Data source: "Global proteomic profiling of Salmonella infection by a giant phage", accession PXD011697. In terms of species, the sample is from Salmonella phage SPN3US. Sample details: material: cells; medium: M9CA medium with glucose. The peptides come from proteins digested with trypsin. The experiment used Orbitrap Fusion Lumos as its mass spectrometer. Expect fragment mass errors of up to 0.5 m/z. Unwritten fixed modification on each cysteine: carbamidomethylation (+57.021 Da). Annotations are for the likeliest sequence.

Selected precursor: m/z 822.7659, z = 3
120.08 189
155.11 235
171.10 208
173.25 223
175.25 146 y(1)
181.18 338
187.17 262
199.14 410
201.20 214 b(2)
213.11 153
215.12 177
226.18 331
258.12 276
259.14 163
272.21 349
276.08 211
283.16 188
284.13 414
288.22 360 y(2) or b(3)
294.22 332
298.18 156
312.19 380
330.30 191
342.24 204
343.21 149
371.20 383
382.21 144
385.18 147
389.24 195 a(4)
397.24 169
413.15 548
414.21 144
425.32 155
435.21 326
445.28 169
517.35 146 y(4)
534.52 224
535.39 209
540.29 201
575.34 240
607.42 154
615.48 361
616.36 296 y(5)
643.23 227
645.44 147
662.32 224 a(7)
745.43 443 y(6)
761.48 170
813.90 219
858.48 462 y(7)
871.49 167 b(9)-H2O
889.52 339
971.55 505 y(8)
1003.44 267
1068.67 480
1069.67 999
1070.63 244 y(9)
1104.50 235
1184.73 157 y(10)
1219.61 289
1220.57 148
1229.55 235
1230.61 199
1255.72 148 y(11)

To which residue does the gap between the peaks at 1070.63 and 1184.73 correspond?
Gap: 114.10 | Match: asparagine (N) | Residue mass: 114.04

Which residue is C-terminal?
Arginine (R).

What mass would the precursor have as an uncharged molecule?
2465.276 Da, which is the difference m/z − 1.00728 multiplied by 3.

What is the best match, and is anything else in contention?
SLSETATQAPQPANVLLEVNDLR (confidence 98%)

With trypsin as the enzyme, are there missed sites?
Zero missed sites.